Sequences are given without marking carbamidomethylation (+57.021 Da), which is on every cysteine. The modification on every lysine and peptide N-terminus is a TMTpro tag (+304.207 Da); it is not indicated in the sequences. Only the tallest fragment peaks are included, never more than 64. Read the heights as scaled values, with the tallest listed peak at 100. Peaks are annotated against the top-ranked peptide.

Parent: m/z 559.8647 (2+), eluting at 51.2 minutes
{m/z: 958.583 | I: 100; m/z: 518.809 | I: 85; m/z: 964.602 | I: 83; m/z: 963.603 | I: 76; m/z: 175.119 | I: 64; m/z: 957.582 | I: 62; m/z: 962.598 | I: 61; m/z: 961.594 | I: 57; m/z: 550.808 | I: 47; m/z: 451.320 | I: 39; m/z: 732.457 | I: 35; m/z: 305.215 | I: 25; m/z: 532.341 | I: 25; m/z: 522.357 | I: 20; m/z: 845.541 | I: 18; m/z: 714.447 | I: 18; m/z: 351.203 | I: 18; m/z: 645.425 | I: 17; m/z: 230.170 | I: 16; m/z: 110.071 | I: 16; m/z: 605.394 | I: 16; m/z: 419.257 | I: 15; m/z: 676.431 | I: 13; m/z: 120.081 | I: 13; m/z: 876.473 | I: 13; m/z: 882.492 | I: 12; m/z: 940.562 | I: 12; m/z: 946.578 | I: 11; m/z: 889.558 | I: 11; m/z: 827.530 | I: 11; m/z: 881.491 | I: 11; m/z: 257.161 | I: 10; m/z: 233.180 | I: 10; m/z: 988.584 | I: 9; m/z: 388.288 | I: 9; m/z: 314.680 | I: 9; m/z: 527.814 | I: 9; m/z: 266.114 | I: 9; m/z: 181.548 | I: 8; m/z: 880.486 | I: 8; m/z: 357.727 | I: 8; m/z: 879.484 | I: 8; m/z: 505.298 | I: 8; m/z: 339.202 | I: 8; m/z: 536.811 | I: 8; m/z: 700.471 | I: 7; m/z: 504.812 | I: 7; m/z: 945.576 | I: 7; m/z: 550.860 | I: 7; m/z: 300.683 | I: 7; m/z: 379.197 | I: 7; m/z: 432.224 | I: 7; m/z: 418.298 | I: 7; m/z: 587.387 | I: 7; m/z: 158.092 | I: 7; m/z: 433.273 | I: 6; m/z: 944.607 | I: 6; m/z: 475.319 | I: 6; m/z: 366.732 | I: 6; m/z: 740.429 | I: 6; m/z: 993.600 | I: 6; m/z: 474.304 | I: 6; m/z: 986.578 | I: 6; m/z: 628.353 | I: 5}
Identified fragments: y1 at 175.119, y4 at 474.304, y5 at 587.387, y6 at 700.471, b1 at 419.257, b2 at 532.341, b3 at 645.425, b4 at 732.457, b5 at 845.541, b6 at 944.607, y1-NH3 at 158.092, y2-NH3 at 257.161, b4-H2O at 714.447, b5-H2O at 827.530, parent-H2O²⁺ at 550.860, intact tag at 305.215
Interpretation: NILSLVR (0.40) or NILSVLR (0.35)
The peaks leave doubt about the order of one residue pair.
Observed mass: 1117.715 Da

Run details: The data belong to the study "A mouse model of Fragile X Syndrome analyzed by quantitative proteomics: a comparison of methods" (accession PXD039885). The sample comes from Mus musculus. Cryopulverized cerebellum lysed by sonication, DTT/CAA, SP3 cleanup and on-bead Trypsin/LysC digestion; TMTpro labeling and high pH reverse phase fractionation; EASY-nLC 1200, 50 cm EASY-Spray column, Orbitrap Eclipse with MS2, SPS-MS3 or RTS-MS3 acquisition. Sample conditions: material: cerebellum; tmt mix: wild type and Fmr1 knockout. Digestion protease: trypsin. Fragmentation was carried out by HCD, with Orbitrap Eclipse as the instrument.